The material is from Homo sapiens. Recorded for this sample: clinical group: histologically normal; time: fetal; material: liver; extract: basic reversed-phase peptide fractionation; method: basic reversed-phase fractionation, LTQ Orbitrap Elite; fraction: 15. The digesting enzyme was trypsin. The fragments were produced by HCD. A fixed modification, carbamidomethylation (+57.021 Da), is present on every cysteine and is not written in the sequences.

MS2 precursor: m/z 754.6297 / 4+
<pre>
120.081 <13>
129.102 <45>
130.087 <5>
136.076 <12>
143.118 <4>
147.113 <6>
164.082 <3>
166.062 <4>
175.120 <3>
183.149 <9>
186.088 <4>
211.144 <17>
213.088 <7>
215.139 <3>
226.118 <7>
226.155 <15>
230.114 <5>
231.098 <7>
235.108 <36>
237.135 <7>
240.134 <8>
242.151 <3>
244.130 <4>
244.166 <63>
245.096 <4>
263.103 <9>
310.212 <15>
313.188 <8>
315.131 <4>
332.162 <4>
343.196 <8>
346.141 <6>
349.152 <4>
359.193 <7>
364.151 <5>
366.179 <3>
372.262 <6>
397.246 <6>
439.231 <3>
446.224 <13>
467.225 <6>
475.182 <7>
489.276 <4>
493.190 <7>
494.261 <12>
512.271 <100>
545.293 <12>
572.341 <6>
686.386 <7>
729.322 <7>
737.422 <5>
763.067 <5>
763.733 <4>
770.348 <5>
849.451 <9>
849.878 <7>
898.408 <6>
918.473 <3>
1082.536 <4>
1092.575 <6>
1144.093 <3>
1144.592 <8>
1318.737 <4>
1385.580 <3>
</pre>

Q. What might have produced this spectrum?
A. N(+0.98)FTEVHPDYGSHIQALLDKYNAEKPK, secure

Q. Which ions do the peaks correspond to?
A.
- 120.081: immonium F
- 129.102: y1-H2O
- 130.087: y1-NH3
- 136.076: immonium Y
- 147.113: y1
- 226.155: y2-H2O
- 235.108: a2
- 242.151: y4-H2O++
- 244.166: y2
- 245.096: b2-H2O
- 263.103: b2
- 313.188: int(IQA)
- 315.131: int(NAE)
- 346.141: b3-H2O
- 349.152: int(YNA)
- 364.151: b3
- 366.179: int(EVH)
- 372.262: y3
- 467.225: int(TEVH)
- 475.182: b4-H2O
- 489.276: y8++
- 493.190: b4
- 572.341: y5
- 686.386: y6
- 729.322: b6
- 763.067: y20+++
- 849.451: y7
- 918.473: y24+++
- 1092.575: y9
- 1144.093: y20++
- 1144.592: y20++ iso1
- 1318.737: y11
- 1385.580: b12

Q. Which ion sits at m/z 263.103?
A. m/z 263.103 is assigned as b2, that is, the first 2 residues (NF), charge 1+.

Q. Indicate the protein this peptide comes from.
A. Catalase (CAT, P04040), residues 481 to 506.